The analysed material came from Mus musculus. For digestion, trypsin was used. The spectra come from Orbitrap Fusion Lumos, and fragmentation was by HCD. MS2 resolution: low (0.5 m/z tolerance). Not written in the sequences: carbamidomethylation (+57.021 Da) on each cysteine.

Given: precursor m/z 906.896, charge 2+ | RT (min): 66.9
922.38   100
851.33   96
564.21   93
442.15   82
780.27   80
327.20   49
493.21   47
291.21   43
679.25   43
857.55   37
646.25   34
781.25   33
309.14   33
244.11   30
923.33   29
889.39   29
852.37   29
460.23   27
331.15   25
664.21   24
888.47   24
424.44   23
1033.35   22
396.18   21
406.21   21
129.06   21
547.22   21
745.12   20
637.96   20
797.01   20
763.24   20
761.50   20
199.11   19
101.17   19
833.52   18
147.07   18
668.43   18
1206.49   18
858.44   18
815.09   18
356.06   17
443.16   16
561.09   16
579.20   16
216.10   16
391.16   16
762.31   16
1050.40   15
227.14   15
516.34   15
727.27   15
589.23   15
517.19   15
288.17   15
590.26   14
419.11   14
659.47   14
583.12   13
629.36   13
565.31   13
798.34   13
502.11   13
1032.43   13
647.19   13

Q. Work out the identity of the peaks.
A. {"147.07": "y1", "291.21": "y3", "406.21": "y4", "493.21": "y5", "564.21": "y6", "679.25": "y7", "780.27": "y8", "851.33": "y9", "922.38": "y10", "1050.40": "y11", "1206.49": "y13", "460.23": "b4", "664.21": "b6", "1033.35": "b10", "129.06": "y1-18", "216.10": "y2-18", "547.22": "y6-17", "1032.43": "y11-18", "199.11": "b2-18", "327.20": "b3-18", "442.15": "b4-18", "589.23": "b5-18", "646.25": "b6-18", "579.20": "a5", "763.24": "b7 or y8-17", "565.31": "y6 iso1", "781.25": "y8 iso1", "852.37": "y9 iso1", "923.33": "y10 iso1"}

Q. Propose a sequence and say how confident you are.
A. ESQDFGVQAATDASDGSK
P(correct): 0.99
Next best: none found

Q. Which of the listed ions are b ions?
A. b4, b6 and b10.

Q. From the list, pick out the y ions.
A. y1, y3, y4, y5, y6, y7, y8, y9, y10, y11 and y13.

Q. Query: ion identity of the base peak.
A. m/z 922.38 is y10: the last 10 residues (AATDASDGSK), charge 1+.